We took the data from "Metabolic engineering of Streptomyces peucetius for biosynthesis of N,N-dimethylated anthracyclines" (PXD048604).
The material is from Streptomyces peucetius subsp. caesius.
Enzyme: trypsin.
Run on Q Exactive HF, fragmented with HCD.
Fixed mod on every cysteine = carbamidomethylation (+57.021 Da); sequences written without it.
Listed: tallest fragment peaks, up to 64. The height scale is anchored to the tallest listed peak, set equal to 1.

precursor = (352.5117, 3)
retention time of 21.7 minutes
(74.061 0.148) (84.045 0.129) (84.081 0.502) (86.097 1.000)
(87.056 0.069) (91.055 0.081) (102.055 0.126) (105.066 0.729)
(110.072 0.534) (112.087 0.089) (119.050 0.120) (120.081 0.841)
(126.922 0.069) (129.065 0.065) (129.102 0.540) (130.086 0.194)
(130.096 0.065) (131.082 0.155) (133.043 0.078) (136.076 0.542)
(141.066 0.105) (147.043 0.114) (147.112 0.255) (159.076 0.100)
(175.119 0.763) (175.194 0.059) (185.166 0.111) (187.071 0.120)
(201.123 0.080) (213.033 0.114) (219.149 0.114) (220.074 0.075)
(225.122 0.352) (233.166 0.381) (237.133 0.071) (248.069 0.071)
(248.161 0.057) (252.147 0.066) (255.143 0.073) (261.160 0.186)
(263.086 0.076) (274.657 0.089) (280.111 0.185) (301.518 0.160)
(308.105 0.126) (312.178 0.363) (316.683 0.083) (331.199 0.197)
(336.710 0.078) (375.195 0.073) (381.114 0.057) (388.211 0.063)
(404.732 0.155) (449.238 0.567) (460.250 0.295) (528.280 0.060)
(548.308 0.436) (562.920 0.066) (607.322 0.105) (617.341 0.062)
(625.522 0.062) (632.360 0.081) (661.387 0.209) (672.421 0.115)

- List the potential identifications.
  SCFLVHHR [99%]

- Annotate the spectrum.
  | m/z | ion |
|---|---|
| 86.097 | immonium L/I |
| 110.072 | immonium H |
| 112.087 | immonium R-NH3 |
| 120.081 | immonium F |
| 133.043 | immonium C(cam) |
| 175.119 | y(1) |
| 220.074 | a(2) |
| 225.122 | y(3) 2+ |
| 233.166 | internal-FL-CO |
| 237.133 | internal-VH |
| 248.069 | b(2) |
| 261.160 | internal-FL |
| 274.657 | y(4) 2+ |
| 280.111 | internal-CF-CO |
| 308.105 | internal-CF |
| 312.178 | y(2) |
| 331.199 | y(5) 2+ |
| 404.732 | y(6) 2+ |
| 449.238 | y(3) |
| 548.308 | y(4) |
| 661.387 | y(5) |

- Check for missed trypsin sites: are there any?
  No missed cleavages.